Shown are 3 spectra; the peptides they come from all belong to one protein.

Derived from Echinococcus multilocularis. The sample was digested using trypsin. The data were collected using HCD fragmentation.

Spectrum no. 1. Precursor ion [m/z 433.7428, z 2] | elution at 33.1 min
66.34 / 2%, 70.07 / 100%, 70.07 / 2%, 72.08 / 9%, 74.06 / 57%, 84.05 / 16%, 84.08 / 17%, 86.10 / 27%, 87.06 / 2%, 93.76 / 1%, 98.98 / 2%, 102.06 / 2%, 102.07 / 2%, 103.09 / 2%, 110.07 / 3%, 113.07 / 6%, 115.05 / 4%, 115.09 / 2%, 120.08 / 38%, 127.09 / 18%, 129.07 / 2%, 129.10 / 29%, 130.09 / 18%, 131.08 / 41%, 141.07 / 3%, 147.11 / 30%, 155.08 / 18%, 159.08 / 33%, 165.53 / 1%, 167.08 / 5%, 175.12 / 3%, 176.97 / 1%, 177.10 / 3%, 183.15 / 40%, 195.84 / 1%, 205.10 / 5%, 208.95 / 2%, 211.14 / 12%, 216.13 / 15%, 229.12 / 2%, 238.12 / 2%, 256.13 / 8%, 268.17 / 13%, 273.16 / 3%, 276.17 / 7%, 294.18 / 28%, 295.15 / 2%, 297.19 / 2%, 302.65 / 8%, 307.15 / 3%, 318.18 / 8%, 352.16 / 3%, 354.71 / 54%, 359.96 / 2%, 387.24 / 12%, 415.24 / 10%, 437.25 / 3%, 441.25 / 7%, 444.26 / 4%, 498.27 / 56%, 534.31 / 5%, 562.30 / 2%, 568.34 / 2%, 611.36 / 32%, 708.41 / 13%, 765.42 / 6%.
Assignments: immonium P 70.07 | a1+ 74.06 | immonium K-NH3 84.08 | immonium L/I 86.10 | immonium F 120.08 | internal-GP-CO 127.09 | y1-H2O+ 129.10 | y1-NH3+ 130.09 | a2+ 131.08 | b2-H2O+ 141.07 | y1+ 147.11 | internal-GP 155.08 | b2+ 159.08 | internal-GF-CO 177.10 | internal-PL-CO 183.15 | internal-GF 205.10 | internal-PL 211.14 | b3-H2O+ 238.12 | b3+ 256.13 | internal-GPL 268.17 | y2-H2O+ 276.17 | y2+ 294.18 | internal-LGF 318.18 | internal-GFF 352.16 | y6++ 354.71 | internal-PLGF 415.24 | y3+ 441.25 | y4+ 498.27 | internal-PLGFF 562.30 | y5+ 611.36 | y6+ 708.41 | y7+ 765.42
Rank 1: TGPLGFFK (prob. 99%)

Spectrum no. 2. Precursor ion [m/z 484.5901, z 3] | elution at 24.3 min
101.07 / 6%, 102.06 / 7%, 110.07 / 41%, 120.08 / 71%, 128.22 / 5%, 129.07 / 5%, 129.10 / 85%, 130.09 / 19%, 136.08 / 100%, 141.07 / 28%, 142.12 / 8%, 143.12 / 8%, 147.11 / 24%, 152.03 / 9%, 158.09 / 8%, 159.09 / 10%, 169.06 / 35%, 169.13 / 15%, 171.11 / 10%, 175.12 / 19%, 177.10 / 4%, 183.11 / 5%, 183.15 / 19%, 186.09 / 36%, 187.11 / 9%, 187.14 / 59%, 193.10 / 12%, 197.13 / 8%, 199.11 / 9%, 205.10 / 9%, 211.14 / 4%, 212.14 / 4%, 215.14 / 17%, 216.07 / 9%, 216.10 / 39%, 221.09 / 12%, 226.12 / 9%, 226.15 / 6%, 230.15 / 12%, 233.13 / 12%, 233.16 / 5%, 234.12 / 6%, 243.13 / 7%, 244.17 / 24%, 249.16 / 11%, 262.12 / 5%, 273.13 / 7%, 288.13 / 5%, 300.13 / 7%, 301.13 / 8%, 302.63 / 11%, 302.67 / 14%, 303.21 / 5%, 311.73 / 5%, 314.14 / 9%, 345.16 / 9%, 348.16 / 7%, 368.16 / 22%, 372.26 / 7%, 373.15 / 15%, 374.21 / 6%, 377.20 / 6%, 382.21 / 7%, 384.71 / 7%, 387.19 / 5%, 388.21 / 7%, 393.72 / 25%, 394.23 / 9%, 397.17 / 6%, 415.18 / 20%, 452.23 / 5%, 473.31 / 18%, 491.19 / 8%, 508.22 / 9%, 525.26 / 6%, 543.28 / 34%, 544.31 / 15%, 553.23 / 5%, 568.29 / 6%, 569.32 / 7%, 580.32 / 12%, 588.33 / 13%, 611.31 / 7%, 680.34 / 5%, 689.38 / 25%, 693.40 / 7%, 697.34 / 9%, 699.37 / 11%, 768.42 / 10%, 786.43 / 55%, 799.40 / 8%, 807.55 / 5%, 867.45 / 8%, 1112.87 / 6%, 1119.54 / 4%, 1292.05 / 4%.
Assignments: immonium F 120.08 | y1-H2O+ 129.10 | y1-NH3+ 130.09 | immonium Y 136.08 | y1+ 147.11 | a2+ 158.09 | b2-NH3+ 169.06 | b2+ 186.09 | y2-H2O+ 226.15 | y2+ 244.17 | internal-PTD 314.14 | internal-FGY 368.16 | y3+ 372.26 | b4-NH3+ 373.15 | y7-H2O++ 384.71 | y7++ 393.72 | internal-PTDT 415.18 | y4+ 473.31 | internal-PTDTK 543.28 | b5+ 553.23 | y5+ 588.33 | y6+ 689.38 | y7-H2O+ 768.42 | y7+ 786.43
Rank 1: ANFGYIPTDTKPK (prob. 99%)

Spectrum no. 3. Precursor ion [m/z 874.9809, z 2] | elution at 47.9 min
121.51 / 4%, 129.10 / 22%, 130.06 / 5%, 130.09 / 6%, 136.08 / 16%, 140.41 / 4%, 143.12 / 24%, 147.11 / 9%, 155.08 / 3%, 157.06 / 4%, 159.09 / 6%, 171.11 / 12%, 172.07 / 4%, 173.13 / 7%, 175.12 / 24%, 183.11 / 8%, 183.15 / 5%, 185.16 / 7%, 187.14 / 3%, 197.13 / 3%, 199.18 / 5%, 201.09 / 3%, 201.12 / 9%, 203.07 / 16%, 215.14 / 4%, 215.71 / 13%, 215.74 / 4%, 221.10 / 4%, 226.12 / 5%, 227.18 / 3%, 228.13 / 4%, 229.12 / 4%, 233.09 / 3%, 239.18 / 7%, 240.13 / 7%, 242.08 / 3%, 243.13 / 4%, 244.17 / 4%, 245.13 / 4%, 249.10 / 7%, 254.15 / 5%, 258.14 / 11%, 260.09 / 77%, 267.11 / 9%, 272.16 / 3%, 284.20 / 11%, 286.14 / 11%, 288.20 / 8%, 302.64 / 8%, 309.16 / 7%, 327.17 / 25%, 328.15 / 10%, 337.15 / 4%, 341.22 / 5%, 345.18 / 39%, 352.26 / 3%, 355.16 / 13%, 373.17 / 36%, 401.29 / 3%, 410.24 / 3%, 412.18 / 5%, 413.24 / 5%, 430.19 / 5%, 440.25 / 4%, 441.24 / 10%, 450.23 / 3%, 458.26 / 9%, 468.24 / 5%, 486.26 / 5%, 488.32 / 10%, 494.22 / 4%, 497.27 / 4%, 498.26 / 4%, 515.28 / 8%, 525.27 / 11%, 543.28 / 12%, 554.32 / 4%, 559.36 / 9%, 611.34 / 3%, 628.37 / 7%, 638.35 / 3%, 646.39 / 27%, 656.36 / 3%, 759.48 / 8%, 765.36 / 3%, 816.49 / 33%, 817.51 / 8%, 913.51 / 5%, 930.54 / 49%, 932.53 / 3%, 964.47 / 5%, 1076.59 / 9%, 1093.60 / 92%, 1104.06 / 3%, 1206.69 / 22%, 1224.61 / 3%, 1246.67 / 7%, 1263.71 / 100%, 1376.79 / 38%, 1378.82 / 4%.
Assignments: immonium Y 136.08 | internal-GI-CO 143.12 | internal-GI 171.11 | internal-NG 172.07 | internal-LS-CO 173.13 | y1+ 175.12 | internal-LS-H2O 183.11 | internal-IL-CO 199.18 | internal-LS 201.12 | b2+ 203.07 | internal-IL 227.18 | internal-GLS-H2O 240.13 | b3-H2O+ 242.08 | internal-LSA-H2O 254.15 | internal-GLS 258.14 | b3+ 260.09 | internal-LSA 272.16 | internal-GIL 284.20 | internal-DGI 286.14 | y2+ 288.20 | internal-GILG 341.22 | a4+ 345.18 | b4-H2O+ 355.16 | b4+ 373.17 | y3+ 401.29 | a5+ 458.26 | b5-H2O+ 468.24 | b5+ 486.26 | y4+ 488.32 | a6+ 515.28 | b6-H2O+ 525.27 | b6+ 543.28 | y5+ 559.36 | a7+ 628.37 | b7-H2O+ 638.35 | y6+ 646.39 | b7+ 656.36 | y8+ 816.49 | y9-NH3+ 913.51 | y9+ 930.54 | y10+ 1093.60 | y11+ 1206.69 | y12-NH3+ 1246.67 | y12+ 1263.71 | y13+ 1376.79
Rank 1: SDGILGLYNGLSASLLR (prob. 99%)

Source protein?
Mitochondrial substrate solute carrier (A0A068Y893).

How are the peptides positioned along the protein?
SDGILGLYNGLSASLLR (56-72), TGPLGFFK (246-253), ANFGYIPTDTKPK (278-290).

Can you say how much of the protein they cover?
13% of the protein: 38 of 291 residues.